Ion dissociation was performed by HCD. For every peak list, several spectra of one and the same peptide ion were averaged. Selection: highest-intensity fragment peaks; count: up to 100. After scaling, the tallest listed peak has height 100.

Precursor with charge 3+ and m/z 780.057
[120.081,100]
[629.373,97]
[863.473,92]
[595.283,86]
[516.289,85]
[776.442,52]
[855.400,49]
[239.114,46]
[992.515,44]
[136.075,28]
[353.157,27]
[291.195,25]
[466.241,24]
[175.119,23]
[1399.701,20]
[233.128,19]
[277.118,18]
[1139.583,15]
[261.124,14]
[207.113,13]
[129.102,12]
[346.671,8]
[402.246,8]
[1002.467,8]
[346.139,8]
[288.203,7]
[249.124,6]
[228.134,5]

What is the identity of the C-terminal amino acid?
The residue is arginine (R).

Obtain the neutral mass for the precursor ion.
With 1.00728 as the proton mass, (m/z − 1.00728) × 3 = 2337.149 Da.

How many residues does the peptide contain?
19 amino acid residues.

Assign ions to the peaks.
175.119 = y1; 288.203 = y2; 402.246 = y3; 516.289 = y4; 629.373 = y5; 776.442 = y6; 863.473 = y7; 992.515 = y8; 1139.583 = y9; 1399.701 = y11; 855.400 = b14++; 228.134 = NL internal; 233.128 = PY-CO internal; 239.114 = TH internal; 249.124 = FE-CO internal; 261.124 = PY internal; 277.118 = FE internal; 353.157 = THN internal; 466.241 = THNL internal; 120.081 = F immonium; 136.075 = Y immonium

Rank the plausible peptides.
STRTHNLEPYFESFINNLR, 0.99